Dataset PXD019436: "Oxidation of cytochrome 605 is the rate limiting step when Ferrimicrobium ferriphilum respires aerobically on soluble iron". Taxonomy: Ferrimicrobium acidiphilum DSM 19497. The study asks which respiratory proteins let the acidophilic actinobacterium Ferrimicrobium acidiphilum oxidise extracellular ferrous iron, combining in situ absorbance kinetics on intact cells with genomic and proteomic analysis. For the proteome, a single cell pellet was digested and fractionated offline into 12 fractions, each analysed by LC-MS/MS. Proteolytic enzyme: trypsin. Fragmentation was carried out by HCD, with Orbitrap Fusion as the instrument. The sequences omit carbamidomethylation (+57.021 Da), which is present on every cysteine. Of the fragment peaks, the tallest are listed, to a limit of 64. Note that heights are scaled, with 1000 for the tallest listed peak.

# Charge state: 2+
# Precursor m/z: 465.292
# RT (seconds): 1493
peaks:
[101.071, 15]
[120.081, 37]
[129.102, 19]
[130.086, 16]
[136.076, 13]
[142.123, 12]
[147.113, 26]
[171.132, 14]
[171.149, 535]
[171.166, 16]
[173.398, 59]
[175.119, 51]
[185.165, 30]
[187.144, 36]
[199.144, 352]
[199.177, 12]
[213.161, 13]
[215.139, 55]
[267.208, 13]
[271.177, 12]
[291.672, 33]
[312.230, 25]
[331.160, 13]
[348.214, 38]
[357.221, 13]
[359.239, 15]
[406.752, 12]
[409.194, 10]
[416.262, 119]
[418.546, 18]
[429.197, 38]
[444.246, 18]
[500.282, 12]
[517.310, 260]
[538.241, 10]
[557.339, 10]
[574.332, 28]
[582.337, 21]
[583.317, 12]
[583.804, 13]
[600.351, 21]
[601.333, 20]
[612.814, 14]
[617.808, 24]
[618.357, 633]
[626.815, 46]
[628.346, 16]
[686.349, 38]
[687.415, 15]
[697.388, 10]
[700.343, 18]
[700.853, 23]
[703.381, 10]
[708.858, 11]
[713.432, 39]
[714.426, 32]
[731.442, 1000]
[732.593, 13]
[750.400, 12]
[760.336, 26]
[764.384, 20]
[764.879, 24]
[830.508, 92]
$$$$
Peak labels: y1 = 175.12, y3 = 359.24, y4 = 416.26, y5 = 517.31, y6 = 618.36, y7 = 731.44, y8 = 830.51, b2 = 199.14, b3 = 312.23, y2-NH3 = 271.18, y5-NH3 = 500.28, y6-H2O = 600.35, y6-NH3 = 601.33, y7-H2O = 713.43, y7-H2O++ = 357.22, y8-H2O++ = 406.75, a2 = 171.15, internal VI-CO = 185.17, internal IT-CO = 187.14, internal VI = 213.16, internal IT = 215.14, internal TTGA = 331.16
Sequence: VVITTGALR [0.99]
Chemical formula: C41H76N12O12
Theoretical neutral mass: 928.5706 Da
Intensity explained: 80%
Backbone bonds with an ion: 7 of 8
Neutral mass: 928.569 Da
Termini: one end was not made by the enzyme
Residues the ladder does not order: A7-L8